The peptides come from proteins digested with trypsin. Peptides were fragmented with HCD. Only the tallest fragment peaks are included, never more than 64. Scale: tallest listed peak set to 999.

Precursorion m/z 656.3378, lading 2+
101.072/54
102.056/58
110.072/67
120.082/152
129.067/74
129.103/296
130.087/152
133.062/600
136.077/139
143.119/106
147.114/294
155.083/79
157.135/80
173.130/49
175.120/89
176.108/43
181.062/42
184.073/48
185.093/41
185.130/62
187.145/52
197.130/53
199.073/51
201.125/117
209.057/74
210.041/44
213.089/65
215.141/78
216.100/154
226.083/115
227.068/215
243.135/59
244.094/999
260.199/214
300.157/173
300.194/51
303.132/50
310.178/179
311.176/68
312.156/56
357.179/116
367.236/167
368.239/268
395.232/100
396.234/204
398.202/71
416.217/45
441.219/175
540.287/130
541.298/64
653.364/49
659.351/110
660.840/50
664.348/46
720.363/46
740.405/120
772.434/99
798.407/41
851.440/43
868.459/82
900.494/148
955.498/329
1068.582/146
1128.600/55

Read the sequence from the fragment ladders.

The precursor at m/z 656.3378, charge 2+, has a neutral mass of 1310.661 Da.

From a start of water plus a proton (19.018), the y ions read from the C-terminal end:
y1 147.114: +128.096 = K
y2 310.178: +163.064 = Y
y3 441.219: +131.041 = M
y4 540.287: +99.068 = V
y6 740.405: +200.118 = a gap that may be L/I + S, or T + V (this step gives no order)
y7 868.459: +128.054 = Q
y8 955.498: +87.039 = S
y9 1068.582: +113.084 = L/I
Delta (MH+ - last y): 243.09 = a gap that may be D + Q, or E + N, or G + W (this step gives no order)

b series | from N-terminus | start H+ (1.007):
b2 244.094: +243.087 = a gap that may be D + Q, or E + N, or G + W (this step gives no order)
b3 357.179: +113.085 = L/I

So far the sequence reads [243.087 Da]LSQ[200.118 Da]VMYK, with masses in place of the unread parts. Read L as L or I.

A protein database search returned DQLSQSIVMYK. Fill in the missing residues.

243.087: DQ, 243.086 by calculation
200.118: SI, 200.116 by calculation
The whole peptide comes to 1310.654 Da, against 1310.661 measured.

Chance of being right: 0.99
Marked peaks:
immonium Q 101.072
y_1-H2O 129.103
y_1-NH3 130.087
immonium Y 136.077
y_1 147.114
internal LS-CO 173.130
internal LS 201.125
a_2 216.100
b_2-H2O 226.083
b_2-NH3 227.068
b_2 244.094
internal SIV 300.194
internal SQS 303.132
y_2 310.178
b_3 357.179
internal LSQS 416.217
y_3 441.219
y_4 540.287
y_6 740.405
y_7-NH3 851.440
y_7 868.459
y_8 955.498
y_9 1068.582